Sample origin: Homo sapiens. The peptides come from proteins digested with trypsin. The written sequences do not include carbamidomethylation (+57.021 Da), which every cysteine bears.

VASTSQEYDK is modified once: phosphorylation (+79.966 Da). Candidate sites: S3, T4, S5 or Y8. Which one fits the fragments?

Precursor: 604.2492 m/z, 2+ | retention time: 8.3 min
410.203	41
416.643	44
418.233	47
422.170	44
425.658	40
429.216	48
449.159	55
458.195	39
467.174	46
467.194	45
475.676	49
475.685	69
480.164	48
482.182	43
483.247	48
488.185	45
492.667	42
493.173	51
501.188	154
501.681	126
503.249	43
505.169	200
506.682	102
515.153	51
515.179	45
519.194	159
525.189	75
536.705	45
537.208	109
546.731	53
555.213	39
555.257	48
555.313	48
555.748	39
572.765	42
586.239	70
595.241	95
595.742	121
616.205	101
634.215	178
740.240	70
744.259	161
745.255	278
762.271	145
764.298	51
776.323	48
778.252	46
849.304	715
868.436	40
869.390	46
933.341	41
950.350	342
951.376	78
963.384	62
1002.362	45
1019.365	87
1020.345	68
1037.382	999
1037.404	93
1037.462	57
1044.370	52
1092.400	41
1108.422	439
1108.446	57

A modification at Y8 accounts for y3 at 505.169, y4 at 634.215 and y5 at 762.271, whereas one at S5 does not. Y8 accounts for y3 at 505.169, y4 at 634.215 and y6 at 849.304, which T4 cannot do. The site that agrees with y3 at 505.169, y6 at 849.304 and y7 at 950.350 is Y8 and not S3. The modified residue is Y8: VASTSQEY[Phospho]DK.

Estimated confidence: near certain
Explained peaks: 505.169 (y3), 634.215 (y4), 762.271 (y5), 849.304 (y6), 950.350 (y7), 475.676 (y7^2), 1037.382 (y8), 519.194 (y8^2), 1108.422 (y9), 616.205 (y4-H2O), 744.259 (y5-H2O), 416.643 (y6-NH3^2), 1019.365 (y8-H2O), 555.257 (p-H3PO4^2), 595.241 (p-H2O^2), 595.742 (p-H2O^2 iso1)